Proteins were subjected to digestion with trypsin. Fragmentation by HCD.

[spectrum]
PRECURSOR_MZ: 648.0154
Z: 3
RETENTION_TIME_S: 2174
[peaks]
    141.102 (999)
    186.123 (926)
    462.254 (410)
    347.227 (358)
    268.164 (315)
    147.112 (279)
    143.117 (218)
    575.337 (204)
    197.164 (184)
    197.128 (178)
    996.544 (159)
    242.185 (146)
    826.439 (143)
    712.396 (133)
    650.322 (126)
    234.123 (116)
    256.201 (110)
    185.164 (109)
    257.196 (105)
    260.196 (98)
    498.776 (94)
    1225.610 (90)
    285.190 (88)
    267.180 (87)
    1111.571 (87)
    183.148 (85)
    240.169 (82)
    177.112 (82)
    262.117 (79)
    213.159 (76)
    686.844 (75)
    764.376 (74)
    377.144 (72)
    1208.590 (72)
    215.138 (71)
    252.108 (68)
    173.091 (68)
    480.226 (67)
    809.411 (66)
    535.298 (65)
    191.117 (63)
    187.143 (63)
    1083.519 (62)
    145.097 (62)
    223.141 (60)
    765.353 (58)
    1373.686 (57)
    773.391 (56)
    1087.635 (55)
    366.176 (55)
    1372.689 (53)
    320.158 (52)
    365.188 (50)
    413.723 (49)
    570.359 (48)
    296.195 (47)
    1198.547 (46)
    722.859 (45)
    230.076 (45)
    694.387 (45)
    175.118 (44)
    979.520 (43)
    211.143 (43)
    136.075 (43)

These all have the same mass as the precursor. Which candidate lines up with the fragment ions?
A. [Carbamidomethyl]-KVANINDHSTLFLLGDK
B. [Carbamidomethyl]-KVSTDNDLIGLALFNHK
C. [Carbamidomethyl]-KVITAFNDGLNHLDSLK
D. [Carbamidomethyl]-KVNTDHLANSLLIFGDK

Option C, [Carbamidomethyl]-KVITAFNDGLNHLDSLK. Matches among the b and y ions: 3 for A, 3 for B, 17 for C and 3 for D.

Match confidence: probable
Assignments: 186.123: b1, 462.254: y4, 347.227: y3, 268.164: b2-NH3, 147.112: y1, 575.337: y5, 197.128: int. IT-H2O, 996.544: y9, 242.185: y2-H2O, 826.439: y7, 712.396: y6, 234.123: int. FN-CO, 185.164: int. VI-CO, 257.196: a2, 260.196: y2, 498.776: y9(2+), 1225.610: y11, 285.190: b2, 267.180: b2-H2O, 1111.571: y10, 262.117: int. FN, 213.159: int. VI, 686.844: y12(2+), 764.376: y14-NH3(2+), 377.144: int. FND, 1208.590: y11-NH3, 215.138: int. IT, 252.108: int. NH, 173.091: int. TA, 809.411: y7-NH3, 187.143: int. IT-CO, 145.097: int. TA-CO, 1373.686: y12+i, 366.176: int. HLD, 1372.689: y12, 320.158: int. TAF, 413.723: y7(2+), 570.359: b5, 230.076: int. ND, 694.387: y6-H2O, 979.520: y9-NH3